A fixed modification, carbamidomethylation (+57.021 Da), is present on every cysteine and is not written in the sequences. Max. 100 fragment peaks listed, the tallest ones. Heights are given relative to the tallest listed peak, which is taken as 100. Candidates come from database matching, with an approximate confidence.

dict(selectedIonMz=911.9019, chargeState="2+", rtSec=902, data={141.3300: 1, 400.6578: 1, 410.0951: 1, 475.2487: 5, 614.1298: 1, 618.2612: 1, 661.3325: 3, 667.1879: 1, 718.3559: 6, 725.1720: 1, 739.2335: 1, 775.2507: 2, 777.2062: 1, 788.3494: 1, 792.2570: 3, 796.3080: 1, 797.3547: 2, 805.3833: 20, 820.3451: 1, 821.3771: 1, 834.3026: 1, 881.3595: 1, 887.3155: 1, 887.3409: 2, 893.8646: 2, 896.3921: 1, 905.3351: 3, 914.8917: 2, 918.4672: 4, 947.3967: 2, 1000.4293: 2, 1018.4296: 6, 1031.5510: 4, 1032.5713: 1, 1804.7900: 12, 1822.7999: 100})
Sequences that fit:
- EGGKDACKGDSGGPLSCK: 0.30
- SNRNAM[Dioxidation]QPSTNAENEK: 0.15
The fragments do not clearly separate these candidates.
Neutral mass: 1821.789 Da
Annotation (best match): y6 661.3325, y7 718.3559, y8 805.3833, b10 1018.4296, y8-17 788.3494, b10-18 1000.4293, p 1822.7999

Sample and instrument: Source organism: Homo sapiens. Protease used: trypsin. Acquisition details: instrument timsTOF Pro, fragmentation CID.